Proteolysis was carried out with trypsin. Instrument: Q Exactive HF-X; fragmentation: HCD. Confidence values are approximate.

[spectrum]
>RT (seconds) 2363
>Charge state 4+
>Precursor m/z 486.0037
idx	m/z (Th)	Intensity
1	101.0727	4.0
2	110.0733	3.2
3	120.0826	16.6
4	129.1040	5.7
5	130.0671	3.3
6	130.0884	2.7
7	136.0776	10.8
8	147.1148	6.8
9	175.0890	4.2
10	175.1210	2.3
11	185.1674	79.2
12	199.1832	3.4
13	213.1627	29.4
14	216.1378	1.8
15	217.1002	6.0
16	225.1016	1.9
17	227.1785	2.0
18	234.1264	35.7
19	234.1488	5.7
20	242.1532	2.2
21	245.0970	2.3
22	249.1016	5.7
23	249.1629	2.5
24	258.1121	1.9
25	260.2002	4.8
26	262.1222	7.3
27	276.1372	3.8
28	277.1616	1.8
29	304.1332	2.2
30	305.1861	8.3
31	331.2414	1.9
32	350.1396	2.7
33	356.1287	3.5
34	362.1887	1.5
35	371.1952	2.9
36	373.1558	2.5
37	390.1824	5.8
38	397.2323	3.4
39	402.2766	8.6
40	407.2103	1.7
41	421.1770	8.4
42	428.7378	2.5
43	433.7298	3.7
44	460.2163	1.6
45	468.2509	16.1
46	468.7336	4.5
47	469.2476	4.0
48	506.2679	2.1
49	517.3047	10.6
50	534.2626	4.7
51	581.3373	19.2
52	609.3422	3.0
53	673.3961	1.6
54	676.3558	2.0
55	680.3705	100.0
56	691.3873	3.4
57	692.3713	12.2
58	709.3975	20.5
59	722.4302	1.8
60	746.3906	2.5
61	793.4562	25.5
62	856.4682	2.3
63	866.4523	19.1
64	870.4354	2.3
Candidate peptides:
1. VYSHETGLAIGHEQMLR (0.80)
2. IYSHETGLAVGHEQMLR (0.10)
Peak annotations (first sequence): [(110.0733, "imm. H"), (136.0776, "imm. Y"), (175.1210, "y1"), (407.2103, "y6²⁺"), (676.3558, "y5"), (870.4354, "y7")]